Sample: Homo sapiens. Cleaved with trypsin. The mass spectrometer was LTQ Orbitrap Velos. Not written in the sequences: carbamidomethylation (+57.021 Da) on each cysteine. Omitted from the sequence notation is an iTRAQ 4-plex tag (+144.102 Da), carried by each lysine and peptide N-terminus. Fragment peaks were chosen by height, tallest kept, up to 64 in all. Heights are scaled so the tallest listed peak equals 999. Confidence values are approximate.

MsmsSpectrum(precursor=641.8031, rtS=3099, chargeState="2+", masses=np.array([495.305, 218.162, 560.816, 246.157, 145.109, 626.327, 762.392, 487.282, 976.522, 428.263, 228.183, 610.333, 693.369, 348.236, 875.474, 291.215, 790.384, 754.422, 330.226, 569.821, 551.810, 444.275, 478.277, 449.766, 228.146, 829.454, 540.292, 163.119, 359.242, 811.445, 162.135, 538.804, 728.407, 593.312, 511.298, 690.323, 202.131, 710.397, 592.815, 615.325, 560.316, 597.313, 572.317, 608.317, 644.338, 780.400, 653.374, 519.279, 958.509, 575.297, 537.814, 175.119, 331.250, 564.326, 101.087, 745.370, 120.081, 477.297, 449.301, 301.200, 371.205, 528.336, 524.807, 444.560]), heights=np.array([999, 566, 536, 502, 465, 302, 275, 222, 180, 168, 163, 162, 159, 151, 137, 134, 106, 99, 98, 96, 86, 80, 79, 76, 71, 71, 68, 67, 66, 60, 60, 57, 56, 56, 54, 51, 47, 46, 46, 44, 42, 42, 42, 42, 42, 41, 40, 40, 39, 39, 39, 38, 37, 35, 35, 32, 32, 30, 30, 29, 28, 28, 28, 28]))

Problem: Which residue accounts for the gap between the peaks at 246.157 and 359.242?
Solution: Subtraction gives 113.085, which matches the residue mass of leucine or isoleucine (L/I) (113.084).

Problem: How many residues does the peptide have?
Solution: 8 residues in total.

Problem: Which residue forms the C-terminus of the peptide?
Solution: Phenylalanine, symbol F.

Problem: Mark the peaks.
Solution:
495.305: y3
610.333: y4
246.157: b1
359.242: b2
477.297: y3-H2O
478.277: y3-NH3
593.312: y4-NH3
693.369: y5-CH4SO
428.263: b3-H3PO4
575.297: b4-H3PO4
690.323: b5-H3PO4
218.162: a1
331.250: a2
592.815: precursor-H3PO4^2
120.081: F immonium
145.109: whole tag

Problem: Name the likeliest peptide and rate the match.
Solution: TLS(ph)M(ox)DKGF (0.99)

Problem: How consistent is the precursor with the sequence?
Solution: theoretical_mz=641.8033; error=-0.3 ppm.

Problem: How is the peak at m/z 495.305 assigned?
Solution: Peak m/z 495.305 -> y3: the last 3 residues (KGF), charge 1+.

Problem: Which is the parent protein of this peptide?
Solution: ATP-dependent 6-phosphofructokinase, liver type (PFKL, P17858), residues 773 to 780.